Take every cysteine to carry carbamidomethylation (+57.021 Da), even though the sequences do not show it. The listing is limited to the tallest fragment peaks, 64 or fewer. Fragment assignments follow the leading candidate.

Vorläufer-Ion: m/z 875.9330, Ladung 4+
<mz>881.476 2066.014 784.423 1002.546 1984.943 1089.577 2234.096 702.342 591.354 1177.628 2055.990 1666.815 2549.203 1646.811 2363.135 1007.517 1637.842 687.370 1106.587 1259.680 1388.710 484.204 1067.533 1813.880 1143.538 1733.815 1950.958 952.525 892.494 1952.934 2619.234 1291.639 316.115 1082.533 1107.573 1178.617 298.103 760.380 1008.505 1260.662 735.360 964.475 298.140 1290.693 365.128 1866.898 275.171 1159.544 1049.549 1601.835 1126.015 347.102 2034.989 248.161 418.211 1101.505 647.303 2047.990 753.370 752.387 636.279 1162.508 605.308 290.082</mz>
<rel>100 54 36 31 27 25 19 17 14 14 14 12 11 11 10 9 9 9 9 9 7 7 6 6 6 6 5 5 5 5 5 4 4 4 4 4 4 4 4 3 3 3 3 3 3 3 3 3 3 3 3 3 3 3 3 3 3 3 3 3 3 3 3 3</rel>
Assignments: 298.103 internal-EAD-H2O, 298.140 internal-PAE, 316.115 internal-EAD, 484.204 internal-PAEAD, 687.370 y6, 784.423 y7, 881.476 y8, 952.525 y9, 1067.533 y10, 1089.577 b10, 1601.835 b14, 1950.958 b16, 2047.990 b17-H2O, 2066.014 b17, 2234.096 b19, 2363.135 b20, 2549.203 b22
What it could be:
1. ISVQEALNHPYIHVWYDPAEADAPPPQISDK 90%
Mods: none | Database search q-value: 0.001 | From protein: Stress-activated protein kinase JNK (mapk9, E9QE29) | Position in protein: 308-338 | Species: Danio rerio | Precursor neutral mass: 3499.703 Da | Order taken from the database: I1-P10, Y11-V14, W15-Y16, P18-A19, P26-K31

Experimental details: Source species: Danio rerio. The sample: material: regenerating mandible tissue. Protease used: trypsin. The spectra were recorded on Q Exactive HF. Peaks come from MaxQuant's processed lists, in which most multiply charged fragments are given as 1+.